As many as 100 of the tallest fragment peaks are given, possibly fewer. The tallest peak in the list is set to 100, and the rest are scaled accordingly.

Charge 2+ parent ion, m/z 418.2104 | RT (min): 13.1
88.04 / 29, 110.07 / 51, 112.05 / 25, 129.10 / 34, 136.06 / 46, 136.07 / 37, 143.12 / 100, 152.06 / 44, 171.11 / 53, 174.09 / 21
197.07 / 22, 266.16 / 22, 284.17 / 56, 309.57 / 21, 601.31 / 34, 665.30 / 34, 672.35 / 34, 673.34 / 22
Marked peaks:
- 110.07: immonium H
- 129.10: y1-H2O
- 136.07: immonium Y
- 143.12: a2
- 171.11: b2
- 266.16: y2-H2O
- 284.17: y2
- 601.31: y5-CH4SO
- 665.30: y5
- 672.35: y6-CH4SO
Best hit: VAAYM(ox)HK (confidence 0.90)
PTMs: oxidation on M5; Monoisotopic mass: 834.4058 Da; Error: +0.5 ppm; Backbone bonds with an ion: 2 of 6; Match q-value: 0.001; From protein: Leucine/isoleucine/valine transporter subunit, periplasmic-binding component of ABC superfamily (livK1, Q1LKG9); Precursor neutral mass: 834.406 Da; Stretches of unproven order: V1-A2, A3-M5, H6-K7

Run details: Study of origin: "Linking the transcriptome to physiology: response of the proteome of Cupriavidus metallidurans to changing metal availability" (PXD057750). The sample was prepared from Cupriavidus metallidurans CH34. Sample conditions: medium: Tris-buffered mineral salt medium with sodium gluconate. The proteins had been digested by trypsin. Fragmentation was carried out by HCD, with Orbitrap Exploris 480 as the instrument.